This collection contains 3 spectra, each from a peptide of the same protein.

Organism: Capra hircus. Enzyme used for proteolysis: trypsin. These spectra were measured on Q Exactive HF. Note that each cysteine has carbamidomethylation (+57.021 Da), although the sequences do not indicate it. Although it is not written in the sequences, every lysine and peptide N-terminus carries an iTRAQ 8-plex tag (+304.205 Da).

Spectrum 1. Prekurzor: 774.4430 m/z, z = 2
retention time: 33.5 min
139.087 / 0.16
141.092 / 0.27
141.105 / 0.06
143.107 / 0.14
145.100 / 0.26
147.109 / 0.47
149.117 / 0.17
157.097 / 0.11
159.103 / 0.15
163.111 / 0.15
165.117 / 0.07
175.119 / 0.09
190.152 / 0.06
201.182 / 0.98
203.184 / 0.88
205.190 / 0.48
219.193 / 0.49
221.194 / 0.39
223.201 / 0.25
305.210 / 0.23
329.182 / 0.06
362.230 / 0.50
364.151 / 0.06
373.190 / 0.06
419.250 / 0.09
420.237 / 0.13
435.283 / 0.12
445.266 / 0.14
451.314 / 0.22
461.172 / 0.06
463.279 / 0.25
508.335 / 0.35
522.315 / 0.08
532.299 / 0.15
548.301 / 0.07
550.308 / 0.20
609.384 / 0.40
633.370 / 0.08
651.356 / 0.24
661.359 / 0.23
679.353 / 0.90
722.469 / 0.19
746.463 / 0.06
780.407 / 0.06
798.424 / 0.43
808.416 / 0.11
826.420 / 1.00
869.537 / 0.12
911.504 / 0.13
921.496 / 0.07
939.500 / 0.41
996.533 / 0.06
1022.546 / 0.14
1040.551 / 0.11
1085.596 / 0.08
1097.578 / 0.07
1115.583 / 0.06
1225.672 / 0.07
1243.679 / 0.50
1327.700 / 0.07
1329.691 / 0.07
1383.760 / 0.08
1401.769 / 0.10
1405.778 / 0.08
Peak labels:
451.31: y1 +K
508.34: y2 +G
609.38: y3 +T
722.47: y4 +I
869.54: y5 +F
1085.60: y7 +SE
362.23: b1 +G
463.28: b2 +T
550.31: b3 +S
679.35: b4 +E
826.42: b5 +F
939.50: b6 +I
1040.55: b7 +T
1097.58: b8 +G
445.27: b2-18
532.30: b3-18
808.42: b5-18
921.50: b6-18
1022.55: b7-18
435.28: a2
522.32: a3
651.36: a4
798.42: a5
911.50: a6
305.21: intact tag
Leading candidate: GTSEFITGK
Match confidence: 0.99

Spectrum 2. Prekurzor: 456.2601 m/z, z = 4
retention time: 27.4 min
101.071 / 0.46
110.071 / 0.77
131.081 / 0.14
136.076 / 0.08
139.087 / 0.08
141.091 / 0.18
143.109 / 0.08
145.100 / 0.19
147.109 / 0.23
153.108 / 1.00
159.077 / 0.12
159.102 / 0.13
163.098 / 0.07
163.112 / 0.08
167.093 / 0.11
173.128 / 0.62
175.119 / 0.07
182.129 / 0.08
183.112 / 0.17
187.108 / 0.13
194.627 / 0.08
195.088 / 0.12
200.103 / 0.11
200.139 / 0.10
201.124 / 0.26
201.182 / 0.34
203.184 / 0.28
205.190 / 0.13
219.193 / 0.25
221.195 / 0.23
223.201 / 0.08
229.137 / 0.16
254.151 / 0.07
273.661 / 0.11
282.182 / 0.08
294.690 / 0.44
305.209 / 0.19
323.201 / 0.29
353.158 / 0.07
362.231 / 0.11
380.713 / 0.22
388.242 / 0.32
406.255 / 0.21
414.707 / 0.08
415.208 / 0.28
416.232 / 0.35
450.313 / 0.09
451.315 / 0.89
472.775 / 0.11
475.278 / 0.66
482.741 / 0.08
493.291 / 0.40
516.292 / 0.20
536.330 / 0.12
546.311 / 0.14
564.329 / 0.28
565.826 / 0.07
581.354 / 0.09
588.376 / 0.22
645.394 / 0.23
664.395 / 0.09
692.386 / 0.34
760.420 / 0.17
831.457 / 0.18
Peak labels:
451.32: y1 +K
588.38: y2 +H
294.69: y2^2+
645.39: y3 +G
323.20: y3^2+
760.42: y4 +D
380.71: y4^2+
254.15: y4^3+
831.46: y5 +A
416.23: y5^2+
472.78: y6^2+ +L
516.29: y7^2+ +S
565.83: y8^2+ +V
406.26: b1 +T
493.29: b2 +S
564.33: b3 +A
692.39: b4 +Q
475.28: b2-18
546.31: b3-18
536.33: a3
131.08: int. SA-28
159.08: int. SA
167.09: int. GH-28
173.13: int. SL-28
183.11: int. SL-18
187.11: int. VS
195.09: int. GH
200.10: int. AQ
201.12: int. SL
101.07: Q immonium
110.07: H immonium
305.21: intact tag
Leading candidate: TSAQVSLADGHK
Match confidence: 0.99

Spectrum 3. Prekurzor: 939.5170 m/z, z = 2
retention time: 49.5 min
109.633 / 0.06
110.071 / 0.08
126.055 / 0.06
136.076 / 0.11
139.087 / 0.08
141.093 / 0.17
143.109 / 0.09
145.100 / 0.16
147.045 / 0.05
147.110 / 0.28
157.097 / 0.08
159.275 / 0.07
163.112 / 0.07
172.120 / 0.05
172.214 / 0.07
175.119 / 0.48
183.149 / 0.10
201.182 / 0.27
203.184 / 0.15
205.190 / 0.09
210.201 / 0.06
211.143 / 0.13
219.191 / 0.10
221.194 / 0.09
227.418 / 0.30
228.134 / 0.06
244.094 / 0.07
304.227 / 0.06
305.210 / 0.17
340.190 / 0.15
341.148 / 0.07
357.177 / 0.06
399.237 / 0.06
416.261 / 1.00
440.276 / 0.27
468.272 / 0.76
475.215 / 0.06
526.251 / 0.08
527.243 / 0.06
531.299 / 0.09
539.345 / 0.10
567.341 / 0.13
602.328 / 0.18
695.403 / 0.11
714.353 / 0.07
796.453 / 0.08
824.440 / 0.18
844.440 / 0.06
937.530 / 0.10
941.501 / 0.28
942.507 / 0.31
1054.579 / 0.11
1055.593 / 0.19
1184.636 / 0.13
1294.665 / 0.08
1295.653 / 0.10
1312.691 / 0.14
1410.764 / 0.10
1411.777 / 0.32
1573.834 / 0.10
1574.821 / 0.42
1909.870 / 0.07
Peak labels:
175.12: y1 +R
416.26: y4 +GAL
531.30: y5 +D
602.33: y6 +A
844.44: y8 +LE
941.50: y9 +P
1054.58: y10 +L
1410.76: y13 +VQE
468.27: b1 +Y
567.34: b2 +V
695.40: b3 +Q
824.44: b4 +E
937.53: b5 +L
399.24: y4-17
714.35: y7-17
357.18: y7-18^2+
1294.67: y12-17
1573.83: b12-17
440.28: a1
539.35: a2
796.45: a4
183.15: int. LP-28
211.14: int. LP
228.13: int. VQ
244.09: int. ADG
526.25: int. PLEAD
136.08: Y immonium
305.21: intact tag
942.51: y9 isotope
Leading candidate: YVQELPLEADGALR
Match confidence: 0.99

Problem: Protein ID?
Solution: von Willebrand factor A domain-containing protein 5A (VWA5A, A0A452FAR3).

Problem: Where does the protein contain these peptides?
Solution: YVQELPLEADGALR (129-142), TSAQVSLADGHK (212-223), GTSEFITGK (439-447).

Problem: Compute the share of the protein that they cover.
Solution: 35 of 783 residues (4%).